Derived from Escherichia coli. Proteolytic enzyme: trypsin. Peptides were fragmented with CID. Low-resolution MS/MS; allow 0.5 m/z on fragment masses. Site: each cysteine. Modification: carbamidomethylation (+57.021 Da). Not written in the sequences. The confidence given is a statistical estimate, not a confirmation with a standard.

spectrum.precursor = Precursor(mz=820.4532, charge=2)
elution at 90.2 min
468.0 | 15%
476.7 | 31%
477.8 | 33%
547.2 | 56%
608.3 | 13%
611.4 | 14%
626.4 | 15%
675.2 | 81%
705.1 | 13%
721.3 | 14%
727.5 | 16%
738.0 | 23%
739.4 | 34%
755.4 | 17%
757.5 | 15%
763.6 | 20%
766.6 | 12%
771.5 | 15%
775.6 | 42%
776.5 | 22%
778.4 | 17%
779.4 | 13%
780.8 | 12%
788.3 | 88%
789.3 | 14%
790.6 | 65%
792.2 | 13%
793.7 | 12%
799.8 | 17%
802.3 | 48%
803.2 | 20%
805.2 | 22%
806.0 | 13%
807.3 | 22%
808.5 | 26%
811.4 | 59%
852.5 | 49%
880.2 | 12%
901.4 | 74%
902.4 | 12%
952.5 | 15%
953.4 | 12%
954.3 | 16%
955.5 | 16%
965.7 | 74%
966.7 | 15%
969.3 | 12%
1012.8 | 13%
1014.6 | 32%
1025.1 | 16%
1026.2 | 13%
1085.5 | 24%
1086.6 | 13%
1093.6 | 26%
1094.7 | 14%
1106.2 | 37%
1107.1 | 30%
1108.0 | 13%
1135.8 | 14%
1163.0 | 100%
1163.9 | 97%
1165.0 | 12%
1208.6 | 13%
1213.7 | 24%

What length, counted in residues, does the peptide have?
The peptide is 14 residues long.

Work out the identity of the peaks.
y4+ = 547.2 | b6-H2O+ = 608.3 | b6+ = 626.4 | y5+ = 675.2 | b7-H2O+ = 721.3 | b7+ = 739.4 | y6+ = 788.3 | y6+ 13C = 789.3 | parent-H2O++ = 811.4 | b8+ = 852.5 | y7+ = 901.4 | y7+ 13C = 902.4 | y8+ = 1014.6 | y9+ = 1085.5 | y9+ 13C = 1086.6 | b10+ = 1093.6 | b10+ 13C = 1094.7 | b11+ = 1208.6 | y10+ = 1213.7

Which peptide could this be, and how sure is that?
EALIQAIILQDQER [0.99]

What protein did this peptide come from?
HTH-type transcriptional regulator UidR (uidR, P0ACT8), residues 56 to 69.